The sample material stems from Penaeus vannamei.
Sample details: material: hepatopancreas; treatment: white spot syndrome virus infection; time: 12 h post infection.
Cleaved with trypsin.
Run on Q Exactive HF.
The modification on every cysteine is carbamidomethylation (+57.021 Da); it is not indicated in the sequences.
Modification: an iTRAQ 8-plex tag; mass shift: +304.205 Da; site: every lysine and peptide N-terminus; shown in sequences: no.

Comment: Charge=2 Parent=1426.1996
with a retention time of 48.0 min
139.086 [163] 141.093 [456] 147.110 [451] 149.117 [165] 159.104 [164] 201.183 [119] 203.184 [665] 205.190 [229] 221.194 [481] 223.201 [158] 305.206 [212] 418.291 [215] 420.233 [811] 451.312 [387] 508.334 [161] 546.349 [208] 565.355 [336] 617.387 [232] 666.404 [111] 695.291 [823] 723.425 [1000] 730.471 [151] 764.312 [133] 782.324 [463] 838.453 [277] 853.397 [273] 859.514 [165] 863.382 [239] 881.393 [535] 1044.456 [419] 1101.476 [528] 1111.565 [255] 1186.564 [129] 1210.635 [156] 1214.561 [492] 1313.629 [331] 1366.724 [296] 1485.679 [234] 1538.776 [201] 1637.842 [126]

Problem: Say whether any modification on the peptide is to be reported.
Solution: Nope.

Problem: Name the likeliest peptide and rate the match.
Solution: DCDSVYGIVGDGVVCIDGTGGK
Probability correct: 99%

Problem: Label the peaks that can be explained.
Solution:
m/z 451.312: y1
m/z 508.334: y2
m/z 565.355: y3
m/z 666.404: y4
m/z 723.425: y5
m/z 838.453: y6
m/z 1111.565: y8
m/z 1210.635: y9
m/z 1366.724: y11
m/z 1538.776: y13
m/z 1637.842: y14
m/z 420.233: b1
m/z 695.291: b3
m/z 782.324: b4
m/z 881.393: b5
m/z 1044.456: b6
m/z 1101.476: b7
m/z 1214.561: b8
m/z 1313.629: b9
m/z 1485.679: b11
m/z 764.312: b4-H2O
m/z 863.382: b5-H2O
m/z 853.397: a5
m/z 1186.564: a8

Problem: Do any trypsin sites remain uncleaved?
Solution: No.

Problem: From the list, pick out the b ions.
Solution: b1, b3, b4, b5, b6, b7, b8, b9 and b11.

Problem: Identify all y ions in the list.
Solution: y1, y2, y3, y4, y5, y6, y8, y9, y11, y13 and y14.